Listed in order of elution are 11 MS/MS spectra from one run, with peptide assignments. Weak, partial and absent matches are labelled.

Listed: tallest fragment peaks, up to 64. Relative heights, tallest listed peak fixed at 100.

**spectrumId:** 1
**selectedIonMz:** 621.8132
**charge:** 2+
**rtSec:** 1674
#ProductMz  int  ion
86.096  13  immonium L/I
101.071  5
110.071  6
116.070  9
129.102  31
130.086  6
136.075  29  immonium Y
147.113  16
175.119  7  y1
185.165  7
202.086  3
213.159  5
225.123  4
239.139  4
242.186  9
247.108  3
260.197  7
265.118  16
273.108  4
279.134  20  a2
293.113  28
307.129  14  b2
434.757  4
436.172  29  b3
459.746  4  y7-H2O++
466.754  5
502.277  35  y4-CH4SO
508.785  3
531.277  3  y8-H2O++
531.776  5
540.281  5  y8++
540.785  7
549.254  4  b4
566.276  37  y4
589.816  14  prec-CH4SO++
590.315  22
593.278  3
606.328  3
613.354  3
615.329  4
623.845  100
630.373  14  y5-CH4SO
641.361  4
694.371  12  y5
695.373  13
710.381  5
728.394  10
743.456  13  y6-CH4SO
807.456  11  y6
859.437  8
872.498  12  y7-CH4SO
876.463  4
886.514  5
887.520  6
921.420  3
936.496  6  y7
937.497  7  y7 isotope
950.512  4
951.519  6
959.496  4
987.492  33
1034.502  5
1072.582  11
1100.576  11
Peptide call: YE[+14.0157]ELKPM[+15.9949]FR (prob. 45%); YEE[+14.0157]LKPM[+15.9949]FR (prob. 45%)
Localization is not certain.

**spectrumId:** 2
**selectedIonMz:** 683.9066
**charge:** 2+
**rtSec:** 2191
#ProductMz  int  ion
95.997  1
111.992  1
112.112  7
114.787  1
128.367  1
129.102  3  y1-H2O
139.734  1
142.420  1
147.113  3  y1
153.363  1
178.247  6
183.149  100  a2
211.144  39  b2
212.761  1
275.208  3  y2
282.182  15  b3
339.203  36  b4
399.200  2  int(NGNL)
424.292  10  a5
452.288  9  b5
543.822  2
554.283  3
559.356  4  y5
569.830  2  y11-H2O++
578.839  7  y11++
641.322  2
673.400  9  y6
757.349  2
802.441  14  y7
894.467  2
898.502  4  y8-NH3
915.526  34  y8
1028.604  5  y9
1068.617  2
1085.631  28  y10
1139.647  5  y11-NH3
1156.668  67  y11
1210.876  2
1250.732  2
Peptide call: [+26.0157]-AIAGILENGNLKK (prob. 80%); another sequence or form (prob. 20%)

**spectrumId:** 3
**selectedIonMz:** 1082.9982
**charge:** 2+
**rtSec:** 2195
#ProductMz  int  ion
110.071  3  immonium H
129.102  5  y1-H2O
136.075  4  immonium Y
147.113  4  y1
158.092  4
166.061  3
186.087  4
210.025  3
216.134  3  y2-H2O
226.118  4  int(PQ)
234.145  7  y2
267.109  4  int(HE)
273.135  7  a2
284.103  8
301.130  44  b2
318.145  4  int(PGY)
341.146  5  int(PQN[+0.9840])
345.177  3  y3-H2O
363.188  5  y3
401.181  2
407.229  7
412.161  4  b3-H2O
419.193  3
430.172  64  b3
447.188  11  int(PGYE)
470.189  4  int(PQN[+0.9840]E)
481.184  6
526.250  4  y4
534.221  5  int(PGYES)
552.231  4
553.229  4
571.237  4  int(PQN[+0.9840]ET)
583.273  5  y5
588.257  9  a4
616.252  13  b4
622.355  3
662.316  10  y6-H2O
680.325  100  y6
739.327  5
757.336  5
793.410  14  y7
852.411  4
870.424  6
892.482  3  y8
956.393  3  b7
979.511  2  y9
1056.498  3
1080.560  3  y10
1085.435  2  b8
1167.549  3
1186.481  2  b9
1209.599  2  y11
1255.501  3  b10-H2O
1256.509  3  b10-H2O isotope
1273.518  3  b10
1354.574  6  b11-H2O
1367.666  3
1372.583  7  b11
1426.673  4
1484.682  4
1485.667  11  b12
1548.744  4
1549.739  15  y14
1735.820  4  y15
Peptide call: YHEWPQN[+0.9840]ETSVIPGYESK (prob. 95%)
Precursor error: +3.2 ppm; Bonds covered: 14 of 17

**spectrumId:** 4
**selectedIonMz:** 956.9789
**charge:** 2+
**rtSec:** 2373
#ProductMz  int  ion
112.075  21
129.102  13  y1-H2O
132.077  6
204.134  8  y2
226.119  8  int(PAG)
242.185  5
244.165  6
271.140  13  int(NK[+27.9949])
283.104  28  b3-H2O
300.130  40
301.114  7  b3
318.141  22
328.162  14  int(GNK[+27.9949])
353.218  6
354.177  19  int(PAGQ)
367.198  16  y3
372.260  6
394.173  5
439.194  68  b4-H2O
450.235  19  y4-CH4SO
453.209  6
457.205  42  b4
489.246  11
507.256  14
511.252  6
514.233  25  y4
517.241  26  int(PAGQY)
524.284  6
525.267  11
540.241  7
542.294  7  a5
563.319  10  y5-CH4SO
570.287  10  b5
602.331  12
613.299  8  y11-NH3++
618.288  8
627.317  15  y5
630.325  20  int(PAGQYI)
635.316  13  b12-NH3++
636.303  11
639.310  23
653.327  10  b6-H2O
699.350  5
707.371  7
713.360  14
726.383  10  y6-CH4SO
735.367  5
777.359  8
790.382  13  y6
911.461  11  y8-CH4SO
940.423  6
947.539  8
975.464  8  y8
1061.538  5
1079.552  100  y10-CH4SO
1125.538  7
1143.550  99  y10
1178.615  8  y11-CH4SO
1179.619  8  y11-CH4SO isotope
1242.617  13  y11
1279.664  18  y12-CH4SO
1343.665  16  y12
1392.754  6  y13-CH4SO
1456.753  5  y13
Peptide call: EGNK[+27.9949]ITVPAGQYIM[+15.9949]YGK (prob. 90%)
Precursor error: +1.7 ppm; Bonds covered: 11 of 16

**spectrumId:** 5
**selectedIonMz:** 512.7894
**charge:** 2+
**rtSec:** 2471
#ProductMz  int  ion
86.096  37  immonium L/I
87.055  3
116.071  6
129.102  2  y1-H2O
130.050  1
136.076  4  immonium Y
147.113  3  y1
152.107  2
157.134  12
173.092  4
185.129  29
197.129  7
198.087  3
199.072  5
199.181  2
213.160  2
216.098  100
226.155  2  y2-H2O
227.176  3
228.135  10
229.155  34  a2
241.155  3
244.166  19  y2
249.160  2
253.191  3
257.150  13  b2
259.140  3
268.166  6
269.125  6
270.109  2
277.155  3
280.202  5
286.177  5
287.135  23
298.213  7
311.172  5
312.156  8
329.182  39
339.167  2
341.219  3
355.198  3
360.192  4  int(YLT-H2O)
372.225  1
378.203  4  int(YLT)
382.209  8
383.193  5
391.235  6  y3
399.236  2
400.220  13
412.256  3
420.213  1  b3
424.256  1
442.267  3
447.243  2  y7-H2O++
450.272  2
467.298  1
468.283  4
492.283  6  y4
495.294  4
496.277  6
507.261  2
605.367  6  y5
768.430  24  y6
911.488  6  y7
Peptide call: LE[+14.0157]YLTFPK (prob. 90%)
Precursor error: +0.2 ppm; Bonds covered: 7 of 7

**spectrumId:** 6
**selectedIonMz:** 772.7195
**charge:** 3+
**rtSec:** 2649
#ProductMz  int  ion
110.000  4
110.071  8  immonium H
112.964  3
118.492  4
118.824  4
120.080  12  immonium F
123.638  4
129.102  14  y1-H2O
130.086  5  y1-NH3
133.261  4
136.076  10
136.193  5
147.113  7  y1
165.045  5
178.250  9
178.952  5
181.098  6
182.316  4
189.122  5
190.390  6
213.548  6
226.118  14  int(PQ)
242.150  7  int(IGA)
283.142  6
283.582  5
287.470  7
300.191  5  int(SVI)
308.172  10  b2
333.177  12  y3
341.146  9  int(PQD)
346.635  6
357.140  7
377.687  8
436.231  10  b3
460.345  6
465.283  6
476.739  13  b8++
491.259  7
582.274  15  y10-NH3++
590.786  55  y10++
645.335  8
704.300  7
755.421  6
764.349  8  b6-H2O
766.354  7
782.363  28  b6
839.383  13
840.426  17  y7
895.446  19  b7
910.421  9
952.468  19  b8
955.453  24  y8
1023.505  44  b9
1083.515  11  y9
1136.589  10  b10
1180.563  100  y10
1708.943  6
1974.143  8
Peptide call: IH[+57.0215]QC[+57.0215]SVIGALPQDFNFVGEK (prob. 60%); [+57.0215]-IHQC[+57.0215]SVIGALPQDFNFVGEK (prob. 15%); another sequence or form (prob. 25%)
Localization is not certain.

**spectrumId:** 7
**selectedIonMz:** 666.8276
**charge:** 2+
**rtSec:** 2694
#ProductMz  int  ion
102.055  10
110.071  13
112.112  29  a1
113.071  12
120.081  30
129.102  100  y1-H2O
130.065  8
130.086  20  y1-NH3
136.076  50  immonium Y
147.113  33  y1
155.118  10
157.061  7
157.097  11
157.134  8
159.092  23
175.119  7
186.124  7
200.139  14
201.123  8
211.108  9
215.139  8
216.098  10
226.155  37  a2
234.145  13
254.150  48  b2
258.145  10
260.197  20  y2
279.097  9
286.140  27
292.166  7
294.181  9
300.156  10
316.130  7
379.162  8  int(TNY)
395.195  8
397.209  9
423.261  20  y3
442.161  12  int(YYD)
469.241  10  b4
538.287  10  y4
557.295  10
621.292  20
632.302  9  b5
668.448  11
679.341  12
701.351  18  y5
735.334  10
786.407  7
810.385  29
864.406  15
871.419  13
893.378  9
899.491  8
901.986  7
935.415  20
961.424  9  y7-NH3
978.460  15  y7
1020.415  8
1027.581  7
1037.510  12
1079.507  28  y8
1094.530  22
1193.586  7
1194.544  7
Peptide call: [+26.0157]-INTNYYDYLK (prob. 85%); another sequence or form (prob. 15%)
Precursor error: +0.7 ppm; Bonds covered: 8 of 9

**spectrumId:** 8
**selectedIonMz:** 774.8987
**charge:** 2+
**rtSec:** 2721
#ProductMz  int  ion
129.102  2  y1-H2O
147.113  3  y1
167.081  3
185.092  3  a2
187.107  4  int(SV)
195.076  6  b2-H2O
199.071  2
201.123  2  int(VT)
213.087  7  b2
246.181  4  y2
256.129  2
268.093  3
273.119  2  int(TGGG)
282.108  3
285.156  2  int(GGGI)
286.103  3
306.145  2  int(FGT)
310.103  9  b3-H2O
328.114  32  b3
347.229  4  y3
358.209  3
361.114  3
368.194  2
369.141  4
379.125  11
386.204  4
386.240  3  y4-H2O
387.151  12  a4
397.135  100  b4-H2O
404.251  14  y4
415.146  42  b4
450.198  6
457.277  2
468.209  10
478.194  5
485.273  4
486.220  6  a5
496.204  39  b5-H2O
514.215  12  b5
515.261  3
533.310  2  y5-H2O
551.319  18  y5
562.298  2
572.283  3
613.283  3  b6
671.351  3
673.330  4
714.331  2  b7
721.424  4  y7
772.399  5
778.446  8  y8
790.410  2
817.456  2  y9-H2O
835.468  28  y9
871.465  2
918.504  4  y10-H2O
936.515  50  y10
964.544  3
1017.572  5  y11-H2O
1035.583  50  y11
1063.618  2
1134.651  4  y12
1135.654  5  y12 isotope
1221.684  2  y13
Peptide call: [+26.0157]-EGDSVVTGGGIFGTVK (prob. 90%)
Precursor error: -0.2 ppm; Bonds covered: 13 of 15

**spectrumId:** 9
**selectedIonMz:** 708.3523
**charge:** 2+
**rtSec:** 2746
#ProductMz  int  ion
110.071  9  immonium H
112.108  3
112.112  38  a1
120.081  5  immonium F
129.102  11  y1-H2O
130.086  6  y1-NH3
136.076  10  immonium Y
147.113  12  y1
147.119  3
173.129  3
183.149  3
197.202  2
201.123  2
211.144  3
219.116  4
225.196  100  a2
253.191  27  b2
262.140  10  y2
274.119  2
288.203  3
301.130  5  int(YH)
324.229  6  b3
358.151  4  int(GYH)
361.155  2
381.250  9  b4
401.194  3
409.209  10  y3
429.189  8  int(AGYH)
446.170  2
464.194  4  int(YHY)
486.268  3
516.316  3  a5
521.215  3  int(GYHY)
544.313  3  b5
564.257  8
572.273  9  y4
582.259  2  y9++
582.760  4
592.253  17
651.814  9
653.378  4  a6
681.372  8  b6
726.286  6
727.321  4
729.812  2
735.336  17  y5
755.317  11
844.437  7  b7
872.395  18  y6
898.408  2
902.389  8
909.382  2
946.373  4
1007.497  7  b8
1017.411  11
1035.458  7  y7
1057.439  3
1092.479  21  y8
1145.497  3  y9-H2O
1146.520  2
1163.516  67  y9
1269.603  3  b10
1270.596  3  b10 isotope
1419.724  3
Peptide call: [+26.0157]-LLAGYHYYFDK (prob. 40%); another sequence or form (prob. 60%)

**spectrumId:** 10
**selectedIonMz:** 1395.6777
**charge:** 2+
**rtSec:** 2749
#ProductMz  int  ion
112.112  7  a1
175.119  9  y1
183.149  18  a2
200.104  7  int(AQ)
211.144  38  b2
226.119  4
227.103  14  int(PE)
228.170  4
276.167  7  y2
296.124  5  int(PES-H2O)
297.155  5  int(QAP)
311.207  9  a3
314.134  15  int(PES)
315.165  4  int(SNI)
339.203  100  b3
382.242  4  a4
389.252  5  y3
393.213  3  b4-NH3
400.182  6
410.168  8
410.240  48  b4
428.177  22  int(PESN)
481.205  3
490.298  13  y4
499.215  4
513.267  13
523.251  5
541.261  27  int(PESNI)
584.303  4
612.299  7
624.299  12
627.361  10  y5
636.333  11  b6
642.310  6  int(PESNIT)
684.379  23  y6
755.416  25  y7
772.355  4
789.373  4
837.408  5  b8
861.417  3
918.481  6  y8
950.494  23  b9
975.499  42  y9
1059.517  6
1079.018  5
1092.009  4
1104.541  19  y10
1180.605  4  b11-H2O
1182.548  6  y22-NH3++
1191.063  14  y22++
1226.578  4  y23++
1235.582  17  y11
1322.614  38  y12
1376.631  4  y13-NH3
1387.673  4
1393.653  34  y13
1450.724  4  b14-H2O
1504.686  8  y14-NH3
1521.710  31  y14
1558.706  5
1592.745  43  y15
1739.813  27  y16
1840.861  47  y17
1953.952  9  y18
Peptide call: [+26.0157]-IAQAPESNITFAQASMEGYAGHTLTR (prob. 85%); another sequence or form (prob. 15%)
Precursor error: -1.2 ppm; Bonds covered: 22 of 25

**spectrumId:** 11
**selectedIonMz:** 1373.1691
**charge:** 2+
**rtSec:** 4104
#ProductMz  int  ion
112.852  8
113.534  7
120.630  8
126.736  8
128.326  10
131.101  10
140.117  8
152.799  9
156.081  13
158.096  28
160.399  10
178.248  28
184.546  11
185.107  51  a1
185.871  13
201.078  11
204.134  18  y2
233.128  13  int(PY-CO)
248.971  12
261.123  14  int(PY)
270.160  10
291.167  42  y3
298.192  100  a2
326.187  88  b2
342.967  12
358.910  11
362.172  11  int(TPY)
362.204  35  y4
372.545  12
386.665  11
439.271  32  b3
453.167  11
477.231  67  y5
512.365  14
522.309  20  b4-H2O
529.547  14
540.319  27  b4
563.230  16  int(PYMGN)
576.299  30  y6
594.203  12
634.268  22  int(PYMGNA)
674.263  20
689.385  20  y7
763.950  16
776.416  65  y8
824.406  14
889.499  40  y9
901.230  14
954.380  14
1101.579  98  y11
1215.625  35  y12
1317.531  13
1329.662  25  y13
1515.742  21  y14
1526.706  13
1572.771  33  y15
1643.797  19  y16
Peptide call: [+26.0157]-WLLTPYMGNAGWNNPDISLVDASGK (prob. 85%); another sequence or form (prob. 15%)
Precursor error: -1.2 ppm; Bonds covered: 17 of 24

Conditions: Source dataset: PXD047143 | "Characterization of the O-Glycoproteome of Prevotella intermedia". Source species: Prevotella intermedia ATCC 25611 = DSM 20706. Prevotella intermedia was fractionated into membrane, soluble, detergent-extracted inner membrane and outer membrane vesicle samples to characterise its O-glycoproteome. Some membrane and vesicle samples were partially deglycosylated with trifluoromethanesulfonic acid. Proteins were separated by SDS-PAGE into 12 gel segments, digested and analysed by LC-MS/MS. Sample conditions: strain: ATCC 25611. Digestion of the proteins employed trypsin. Mass spectrometer used: Orbitrap Fusion Lumos.